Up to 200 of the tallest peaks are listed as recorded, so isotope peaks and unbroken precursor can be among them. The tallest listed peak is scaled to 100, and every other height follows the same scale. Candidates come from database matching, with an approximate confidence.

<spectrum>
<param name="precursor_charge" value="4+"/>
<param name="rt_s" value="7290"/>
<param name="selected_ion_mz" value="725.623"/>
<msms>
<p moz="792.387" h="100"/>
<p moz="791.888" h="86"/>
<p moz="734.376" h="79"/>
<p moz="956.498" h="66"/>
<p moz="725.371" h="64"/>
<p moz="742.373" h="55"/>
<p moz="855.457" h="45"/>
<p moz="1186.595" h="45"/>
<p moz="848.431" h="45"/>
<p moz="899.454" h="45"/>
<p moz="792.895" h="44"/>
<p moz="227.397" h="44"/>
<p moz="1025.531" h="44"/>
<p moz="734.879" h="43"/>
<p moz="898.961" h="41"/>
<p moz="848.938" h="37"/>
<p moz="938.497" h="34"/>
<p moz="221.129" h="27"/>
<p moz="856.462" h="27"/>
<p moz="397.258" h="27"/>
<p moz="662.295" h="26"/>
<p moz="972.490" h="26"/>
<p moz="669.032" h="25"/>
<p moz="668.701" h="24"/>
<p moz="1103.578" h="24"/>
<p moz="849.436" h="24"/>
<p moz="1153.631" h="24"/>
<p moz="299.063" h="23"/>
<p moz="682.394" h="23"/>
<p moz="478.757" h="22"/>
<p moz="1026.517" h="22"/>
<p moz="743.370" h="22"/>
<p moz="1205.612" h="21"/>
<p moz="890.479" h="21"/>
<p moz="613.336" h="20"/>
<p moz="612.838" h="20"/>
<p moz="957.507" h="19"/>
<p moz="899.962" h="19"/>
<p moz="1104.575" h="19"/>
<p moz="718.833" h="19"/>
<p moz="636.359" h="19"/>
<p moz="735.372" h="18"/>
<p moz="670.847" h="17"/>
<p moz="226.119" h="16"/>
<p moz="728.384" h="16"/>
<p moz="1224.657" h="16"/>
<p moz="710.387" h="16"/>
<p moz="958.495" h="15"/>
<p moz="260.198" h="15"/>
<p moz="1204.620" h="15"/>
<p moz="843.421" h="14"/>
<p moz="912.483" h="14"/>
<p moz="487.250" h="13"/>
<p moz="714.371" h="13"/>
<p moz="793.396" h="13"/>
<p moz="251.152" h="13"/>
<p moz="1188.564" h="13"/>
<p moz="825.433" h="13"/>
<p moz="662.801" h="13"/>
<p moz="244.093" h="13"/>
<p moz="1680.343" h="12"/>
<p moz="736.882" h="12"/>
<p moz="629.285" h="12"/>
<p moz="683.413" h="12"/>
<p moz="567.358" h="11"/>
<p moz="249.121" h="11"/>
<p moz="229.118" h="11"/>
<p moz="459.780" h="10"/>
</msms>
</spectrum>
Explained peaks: 260.198 [y2 +IK], 397.258 [y3 +H], 567.358 [y5 +AV], 682.394 [y6 +D], 1025.531 [y9 +DLD], 1153.631 [y10 +K], 1224.657 [y11 +A], 612.838 [y11^2], 734.376 [y14^2 +GAD], 791.888 [y15^2 +D], 848.431 [y16^2 +I], 898.961 [y17^2 +T], 972.490 [y18^2 +F], 229.118 [b2 +LD], 613.336 [b5 +LRD], 742.373 [b6 +E], 855.457 [b7 +I], 956.498 [b8 +T], 478.757 [b8^2], 1103.578 [b9 +F], 1204.620 [b10 +T], 938.497 [b8-18], 1186.595 [b10-18], 244.093 [DGA internal], 251.152 [HI internal], 734.879 [y14^2+i], 743.370 [b6+i], 792.387 [y15^2+i], 792.895 [y15^2+2i], 793.396 [y15^2+3i], 848.938 [y16^2+i], 849.436 [y16^2+2i], 856.462 [b7+i], 957.507 [b8+i], 1104.575 [b9+i]
Leading candidate: LDLRDEITFTIDGADAKDLDDAVHIK (0.99)
PTMs: none
Molecular formula: C126H203N33O45
Theoretical neutral mass: 2898.4611 Da
Organism: Streptococcus pneumoniae
Neutral mass: 2898.463 Da
Order not shown by the fragments: L1-D2, L3-D5, G13-D15, D18-D20, A22-V23, I25-K26

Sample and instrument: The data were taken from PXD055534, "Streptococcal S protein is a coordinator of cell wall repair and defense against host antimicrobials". Organism(s): Streptococcus pneumoniae D39. Sample conditions: strain: D39; material: cell lysate; medium: C+Y medium; time: exponential phase (OD600 0.2); extract: GFP-Trap pull-down. Digestion enzyme: trypsin. Acquired on Orbitrap Exploris 480.